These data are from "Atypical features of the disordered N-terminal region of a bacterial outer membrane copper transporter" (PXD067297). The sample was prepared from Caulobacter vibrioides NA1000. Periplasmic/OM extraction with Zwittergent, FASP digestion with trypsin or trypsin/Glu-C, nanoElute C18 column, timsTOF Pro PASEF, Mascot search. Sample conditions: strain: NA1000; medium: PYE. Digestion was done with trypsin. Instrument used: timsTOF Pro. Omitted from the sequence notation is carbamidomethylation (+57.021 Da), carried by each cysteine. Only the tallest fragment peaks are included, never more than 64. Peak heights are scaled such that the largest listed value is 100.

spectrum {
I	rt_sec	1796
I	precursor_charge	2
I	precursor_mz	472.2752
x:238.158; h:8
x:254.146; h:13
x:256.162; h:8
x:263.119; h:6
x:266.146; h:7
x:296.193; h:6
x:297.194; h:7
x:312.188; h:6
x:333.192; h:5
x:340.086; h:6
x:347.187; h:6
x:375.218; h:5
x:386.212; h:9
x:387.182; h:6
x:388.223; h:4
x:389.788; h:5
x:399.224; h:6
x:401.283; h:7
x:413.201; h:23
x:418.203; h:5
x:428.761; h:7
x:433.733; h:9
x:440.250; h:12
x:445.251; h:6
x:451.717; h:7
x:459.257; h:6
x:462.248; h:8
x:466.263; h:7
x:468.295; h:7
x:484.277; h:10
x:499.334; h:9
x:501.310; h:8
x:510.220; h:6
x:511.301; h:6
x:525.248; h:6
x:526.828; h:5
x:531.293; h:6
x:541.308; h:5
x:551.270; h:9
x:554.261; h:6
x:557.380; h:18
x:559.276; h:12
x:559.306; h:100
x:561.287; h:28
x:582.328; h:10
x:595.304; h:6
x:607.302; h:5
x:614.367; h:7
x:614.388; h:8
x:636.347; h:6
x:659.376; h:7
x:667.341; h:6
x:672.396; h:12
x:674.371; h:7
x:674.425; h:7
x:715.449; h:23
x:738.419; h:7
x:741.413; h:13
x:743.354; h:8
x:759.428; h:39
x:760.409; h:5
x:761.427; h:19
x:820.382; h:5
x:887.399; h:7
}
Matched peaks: y3 +VEK 375.218; y4 +S 462.248; y5 +P 559.306; y6 +L 672.396; y7 +S 759.428; y5-H2O 541.308; y7-H2O 741.413; b3-H2O 254.146; internal PSVE 413.201
Putative peptide: ALSLPSVEK, almost certain, 99%
Modified residues: none; Matched intensity: 33%; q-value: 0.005; Source protein: Pyruvate dehydrogenase E1 component subunit beta (CCNA_01800, A0A0H3C950); Taxon: Caulobacter vibrioides; Observed mass: 942.536 Da